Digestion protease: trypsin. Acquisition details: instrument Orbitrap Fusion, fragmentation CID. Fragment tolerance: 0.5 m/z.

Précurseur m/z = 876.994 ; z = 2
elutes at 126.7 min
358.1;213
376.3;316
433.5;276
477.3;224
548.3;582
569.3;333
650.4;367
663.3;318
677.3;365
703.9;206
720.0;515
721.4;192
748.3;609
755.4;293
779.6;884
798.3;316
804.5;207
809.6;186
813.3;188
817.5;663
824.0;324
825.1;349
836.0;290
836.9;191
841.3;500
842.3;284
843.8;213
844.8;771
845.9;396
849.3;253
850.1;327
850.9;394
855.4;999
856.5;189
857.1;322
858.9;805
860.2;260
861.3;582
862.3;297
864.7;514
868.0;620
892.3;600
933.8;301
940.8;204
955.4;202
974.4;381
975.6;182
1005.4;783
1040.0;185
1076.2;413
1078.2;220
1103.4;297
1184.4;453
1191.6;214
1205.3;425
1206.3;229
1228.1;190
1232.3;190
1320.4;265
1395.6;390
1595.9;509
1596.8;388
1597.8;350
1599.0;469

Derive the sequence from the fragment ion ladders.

Converting the precursor at m/z 876.994 (2+) to neutral mass gives 1751.973 Da.

Stepping through the y ions from the C-terminus, beginning from water plus a proton (19.018):
y1 376.3: +357.3 = K(+229.16)
y2 477.3: +101.0 = T
y3 548.3: +71.0 = A
y4 677.3: +129.0 = E
y5 748.3: +71.0 = A
y6 861.3: +113.0 = L/I
y7 974.4: +113.1 = L/I
y8 1103.4: +129.0 = E
y9 1232.3: +128.9 = E
y10 1395.6: +163.3 = Y
From the final y ion to the full peptide (MH+): 357.4 = Q with the terminal +229.16

b series, read from the N-terminus, starting from a proton (1.007):
b1 358.1: +357.1 = Q with the terminal +229.16
b3 650.4: +292.3 = perhaps E + Y (order unknown)
b5 892.3: +241.9 = perhaps E + L/I, or N + Q (order unknown)
b6 1005.4: +113.1 = L/I

Assigned peptide [TMT6plex]-QYEELLAEATK[TMT6plex], theoretical mass 1751.971 Da. The masses do not tell L from I, so that choice is not read from the ladders.

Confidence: confident, 99%
Annotation:
1005.4,b6
868.0,precursor-H2O 2+
748.3,y5
892.3,b5
861.3,y6
548.3,y3
1395.6,y10
974.4,y7
650.4,b3
677.3,y4
376.3,y1
862.3,y6 isotope
1103.4,y8
477.3,y2
358.1,b1
1232.3,y9